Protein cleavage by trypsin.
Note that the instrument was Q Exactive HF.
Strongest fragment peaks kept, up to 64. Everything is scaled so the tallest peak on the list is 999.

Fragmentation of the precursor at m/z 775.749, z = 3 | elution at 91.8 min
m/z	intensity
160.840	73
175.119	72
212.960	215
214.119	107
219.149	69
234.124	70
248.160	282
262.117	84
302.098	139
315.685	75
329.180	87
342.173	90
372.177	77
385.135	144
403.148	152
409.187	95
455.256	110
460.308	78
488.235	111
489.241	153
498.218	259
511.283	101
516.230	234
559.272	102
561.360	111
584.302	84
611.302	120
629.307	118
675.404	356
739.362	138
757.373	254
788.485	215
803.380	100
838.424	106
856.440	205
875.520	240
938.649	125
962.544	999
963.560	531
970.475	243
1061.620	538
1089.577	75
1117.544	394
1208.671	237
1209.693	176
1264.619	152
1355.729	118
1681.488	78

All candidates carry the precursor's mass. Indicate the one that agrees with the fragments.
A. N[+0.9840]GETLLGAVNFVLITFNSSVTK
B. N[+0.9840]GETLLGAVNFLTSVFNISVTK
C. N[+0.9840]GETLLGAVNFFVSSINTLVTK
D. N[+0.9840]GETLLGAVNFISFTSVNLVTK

Candidate C: N[+0.9840]GETLLGAVNFFVSSINTLVTK.

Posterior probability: 99%
Explained peaks:
| m/z | ion |
|---|---|
| 248.160 | y2 |
| 460.308 | y4 |
| 561.360 | y5 |
| 675.404 | y6 |
| 788.485 | y7 |
| 875.520 | y8 |
| 962.544 | y9 |
| 1061.620 | y10 |
| 1208.671 | y11 |
| 302.098 | b3 |
| 403.148 | b4 |
| 516.230 | b5 |
| 629.307 | b6 |
| 757.373 | b8 |
| 856.440 | b9 |
| 970.475 | b10 |
| 1117.544 | b11 |
| 1264.619 | b12 |
| 385.135 | b4-H2O |
| 498.218 | b5-H2O |
| 611.302 | b6-H2O |
| 739.362 | b8-H2O |
| 838.424 | b9-H2O |
| 488.235 | a5 |
| 214.119 | internal-VN |
| 234.124 | internal-NF-CO |
| 262.117 | internal-NF |
| 329.180 | internal-INT |
| 409.187 | internal-NFF |